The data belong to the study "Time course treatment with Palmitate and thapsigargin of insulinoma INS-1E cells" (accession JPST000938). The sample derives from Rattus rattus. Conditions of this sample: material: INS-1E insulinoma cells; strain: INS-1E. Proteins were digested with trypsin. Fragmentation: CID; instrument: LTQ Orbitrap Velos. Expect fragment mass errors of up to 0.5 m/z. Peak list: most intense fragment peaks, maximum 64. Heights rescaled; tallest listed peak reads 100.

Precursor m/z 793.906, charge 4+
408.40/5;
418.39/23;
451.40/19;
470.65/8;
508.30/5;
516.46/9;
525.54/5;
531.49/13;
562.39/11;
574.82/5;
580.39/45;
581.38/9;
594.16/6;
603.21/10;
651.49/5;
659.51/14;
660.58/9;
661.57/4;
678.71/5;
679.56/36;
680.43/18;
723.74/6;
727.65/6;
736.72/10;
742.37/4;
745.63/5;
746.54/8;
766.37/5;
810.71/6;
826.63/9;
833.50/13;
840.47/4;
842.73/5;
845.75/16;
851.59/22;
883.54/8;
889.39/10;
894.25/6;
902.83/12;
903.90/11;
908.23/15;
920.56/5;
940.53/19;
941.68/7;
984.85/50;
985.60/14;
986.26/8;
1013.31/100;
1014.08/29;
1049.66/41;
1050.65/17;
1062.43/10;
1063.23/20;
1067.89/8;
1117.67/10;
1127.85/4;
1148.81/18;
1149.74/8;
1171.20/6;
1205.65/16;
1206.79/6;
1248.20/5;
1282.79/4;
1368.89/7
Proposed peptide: [iTRAQ8plex]-ILQSSSEVGYDAM[Oxidation]LGDFVNM[Oxidation]VEK[iTRAQ8plex] 0.99
Modifications: an iTRAQ 8-plex tag on the N-terminus, oxidation on M13, oxidation on M20 and an iTRAQ 8-plex tag on K23 | Chemical formula: C124[13C]14H222N32[15N]2O46S2 | Matched intensity: 67% | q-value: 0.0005 | Measured neutral mass: 3171.595 Da
Fragment ions: y1 (451.40), y2 (580.39), y3 (679.56), y4 (826.63), y5 (940.53), y8++ (651.49), y10++ (736.72), y12++ (845.75), y14++ (984.85), y15++ (1013.31), y16++ (1062.43), b1 (418.39), b2 (531.49), b3 (659.51), b4 (746.54), b5 (833.50), b6 (920.56), b7 (1049.66), b8 (1148.81), b10 (1368.89), b11++ (742.37), b13++ (851.59), b14++ (908.23), y2-H2O (562.39), y2 isotope (581.38), y3 isotope (680.43), y5 isotope (941.68), b7 isotope (1050.65), b8 isotope (1149.74)